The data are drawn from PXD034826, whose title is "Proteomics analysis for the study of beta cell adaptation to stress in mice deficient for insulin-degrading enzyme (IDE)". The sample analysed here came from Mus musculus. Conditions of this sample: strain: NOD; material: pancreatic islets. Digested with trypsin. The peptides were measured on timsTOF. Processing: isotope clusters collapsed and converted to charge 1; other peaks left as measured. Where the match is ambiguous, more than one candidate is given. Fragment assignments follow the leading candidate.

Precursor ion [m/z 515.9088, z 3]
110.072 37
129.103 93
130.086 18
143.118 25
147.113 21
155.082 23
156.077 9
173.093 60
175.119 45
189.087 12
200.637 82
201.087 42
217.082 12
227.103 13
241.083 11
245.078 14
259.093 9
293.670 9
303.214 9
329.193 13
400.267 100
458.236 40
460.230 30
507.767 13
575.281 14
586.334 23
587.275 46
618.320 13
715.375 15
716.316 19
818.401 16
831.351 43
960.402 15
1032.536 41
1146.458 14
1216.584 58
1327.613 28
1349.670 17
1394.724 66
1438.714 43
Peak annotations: y1 = 175.12, y3^2 = 200.64, y5^2 = 293.67, y2 = 303.21, b3 = 329.19, y3 = 400.27, b4 = 458.24, y5 = 586.33, b5 = 587.28, y6 = 715.38, b6 = 716.32, b7 = 831.35, b8 = 960.40, b10 = 1146.46
Interpretation: RTAEEEDEADPKR
ID confidence: confident
Modifications: none; Chemical formula: C61H100N20O27; Precursor error: -1.4 ppm; Organism: Mus musculus; Precursor neutral mass: 1544.705 Da